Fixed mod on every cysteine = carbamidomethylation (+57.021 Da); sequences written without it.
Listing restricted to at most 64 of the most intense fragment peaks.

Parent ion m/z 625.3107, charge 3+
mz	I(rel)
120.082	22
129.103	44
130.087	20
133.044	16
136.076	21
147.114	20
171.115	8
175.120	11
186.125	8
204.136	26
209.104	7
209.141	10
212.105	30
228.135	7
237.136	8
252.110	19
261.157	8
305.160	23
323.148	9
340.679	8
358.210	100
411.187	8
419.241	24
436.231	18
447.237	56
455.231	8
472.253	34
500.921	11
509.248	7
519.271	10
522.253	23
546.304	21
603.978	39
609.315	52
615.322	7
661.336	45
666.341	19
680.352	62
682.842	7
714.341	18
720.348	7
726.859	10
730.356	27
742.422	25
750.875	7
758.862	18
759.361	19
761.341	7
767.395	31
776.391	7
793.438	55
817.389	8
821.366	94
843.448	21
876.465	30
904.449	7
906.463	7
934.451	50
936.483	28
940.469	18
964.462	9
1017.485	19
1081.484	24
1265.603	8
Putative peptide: [-17.0265]-QVVHVDCIM[+15.9949]LAHNPGGK
Conf.: 0.99
PTMs: cyclisation to pyroglutamate on the N-terminus and oxidation on M9
Chemical formula: C80H128N24O24S2
Error: +6.8 ppm
Share of listed intensity explained: 75%
Backbone bonds with an ion: 14 of 16
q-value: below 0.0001
Precursor neutral mass: 1872.910 Da
Order taken from the database: Q1-V3
Assignments: {"147.114": "y1", "204.136": "y2", "261.157": "y3", "358.210": "y4", "472.253": "y5", "609.315": "y6", "305.160": "y6 2+", "680.352": "y7", "340.679": "y7 2+", "793.438": "y8", "940.469": "y9", "714.341": "y13 2+", "522.253": "y14 3+", "447.237": "b4", "546.304": "b5", "661.336": "b6", "821.366": "b7", "411.187": "b7 2+", "934.451": "b8", "1081.484": "b9", "1265.603": "b11", "758.862": "b13 2+", "129.103": "y1-H2O", "130.087": "y1-NH3", "186.125": "y2-H2O", "455.231": "y5-NH3", "1017.485": "b9-CH4SO", "419.241": "a4", "603.978": "precursor-CH4SO 3+", "209.104": "internal AH", "209.141": "internal VH-CO", "212.105": "internal NP", "237.136": "internal VH", "252.110": "internal HN", "323.148": "internal AHN", "436.231": "internal LAHN", "133.044": "immonium C(cam)", "759.361": "b13 2+ iso1"}

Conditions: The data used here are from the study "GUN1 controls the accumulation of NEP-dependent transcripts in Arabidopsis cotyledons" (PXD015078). Sample origin: Arabidopsis thaliana. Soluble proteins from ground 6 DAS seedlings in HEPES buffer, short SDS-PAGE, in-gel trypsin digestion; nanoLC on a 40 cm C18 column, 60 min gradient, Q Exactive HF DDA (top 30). The sample: strain: Col-0; genotype: wild type; material: seedlings (cotyledons); treatment: lincomycin; time: 6 days after sowing; extract: soluble protein fraction. Enzyme used for proteolysis: trypsin.